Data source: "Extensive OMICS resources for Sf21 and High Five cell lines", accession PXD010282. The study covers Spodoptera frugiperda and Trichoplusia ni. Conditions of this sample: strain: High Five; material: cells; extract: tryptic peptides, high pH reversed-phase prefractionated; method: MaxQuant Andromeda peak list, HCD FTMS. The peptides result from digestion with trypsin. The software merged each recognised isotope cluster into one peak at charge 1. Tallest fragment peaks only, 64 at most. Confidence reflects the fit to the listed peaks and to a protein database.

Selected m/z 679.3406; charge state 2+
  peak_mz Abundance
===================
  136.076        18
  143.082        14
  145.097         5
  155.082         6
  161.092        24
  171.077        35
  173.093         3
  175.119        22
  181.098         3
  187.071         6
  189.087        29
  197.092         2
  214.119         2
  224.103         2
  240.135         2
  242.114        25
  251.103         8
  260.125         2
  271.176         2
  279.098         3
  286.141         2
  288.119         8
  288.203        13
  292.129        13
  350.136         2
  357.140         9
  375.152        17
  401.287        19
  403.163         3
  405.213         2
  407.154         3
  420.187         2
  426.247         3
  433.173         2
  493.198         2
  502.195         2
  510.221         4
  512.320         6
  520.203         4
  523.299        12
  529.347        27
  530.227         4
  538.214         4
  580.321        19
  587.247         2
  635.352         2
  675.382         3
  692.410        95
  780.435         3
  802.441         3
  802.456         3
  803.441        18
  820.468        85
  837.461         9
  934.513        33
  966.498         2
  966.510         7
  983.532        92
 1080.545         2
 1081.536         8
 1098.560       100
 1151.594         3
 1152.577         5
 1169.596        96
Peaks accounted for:
- 175.119: y1
- 288.203: y2
- 401.287: y3
- 529.347: y4
- 692.410: y5
- 820.468: y6
- 983.532: y7
- 1098.560: y8
- 1169.596: y9
- 189.087: b2
- 260.125: b3
- 375.152: b4
- 538.214: b5
- 271.176: y2-NH3
- 512.320: y4-NH3
- 675.382: y5-NH3
- 803.441: y6-NH3
- 966.510: y7-NH3
- 1080.545: y8-H2O
- 1081.536: y8-NH3
- 1151.594: y9-H2O
- 1152.577: y9-NH3
- 171.077: b2-H2O
- 242.114: b3-H2O
- 357.140: b4-H2O
- 520.203: b5-H2O
- 161.092: a2
- 510.221: a5
- 145.097: int(TA-CO)
- 155.082: int(TA-H2O)
- 173.093: int(TA)
- 187.071: int(AD)
- 251.103: int(DY-CO)
- 279.098: int(DY)
- 288.119: int(TAD)
- 292.129: int(YQ)
- 350.136: int(ADY)
- 405.213: int(YQL)
- 407.154: int(DYQ)
- 420.187: int(QYQ)
- 136.076: Y immonium
Match: STADYQYQLLR
P(correct): 99%
Modified residues: none; Molecular formula: C60H92N16O20; Monoisotopic mass: 1356.6674 Da; Mass error: -0.5 ppm; Matched intensity: 86%; Bonds covered: 9 of 10; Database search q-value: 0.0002; Measured neutral mass: 1356.667 Da; Order not fixed by the main ion series: S1-T2